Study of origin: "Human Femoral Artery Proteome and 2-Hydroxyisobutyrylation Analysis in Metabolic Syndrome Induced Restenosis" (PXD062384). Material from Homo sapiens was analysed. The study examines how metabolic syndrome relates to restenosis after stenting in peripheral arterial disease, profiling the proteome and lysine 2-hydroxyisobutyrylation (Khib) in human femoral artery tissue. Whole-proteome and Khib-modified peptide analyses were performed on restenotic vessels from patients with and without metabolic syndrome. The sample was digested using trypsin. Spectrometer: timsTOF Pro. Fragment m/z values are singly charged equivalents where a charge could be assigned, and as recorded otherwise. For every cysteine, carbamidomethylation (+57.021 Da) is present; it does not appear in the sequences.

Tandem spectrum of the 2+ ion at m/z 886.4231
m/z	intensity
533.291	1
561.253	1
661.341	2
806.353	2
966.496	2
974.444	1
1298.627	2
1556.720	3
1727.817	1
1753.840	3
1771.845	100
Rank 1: SKEESSGTPAHQMNLR (probable, 90%)
Molecular formula: C71H118N24O27S
Precursor mass error: -0.1 ppm
Share of listed intensity explained: 97%
Cleavages seen: 7 of 15
Source protein: Fermitin family homolog 2 (FERMT2, Q96AC1)
Taxon: Homo sapiens
Order taken from the database: S1-K2, S6-T8, P9-A10, M13-R16
Explained peaks: y4 (533.29); b5 (561.25); y5 (661.34); b8 (806.35); y8 (966.50); b10 (974.44); y12 (1298.63); y14 (1556.72); prec (1771.85)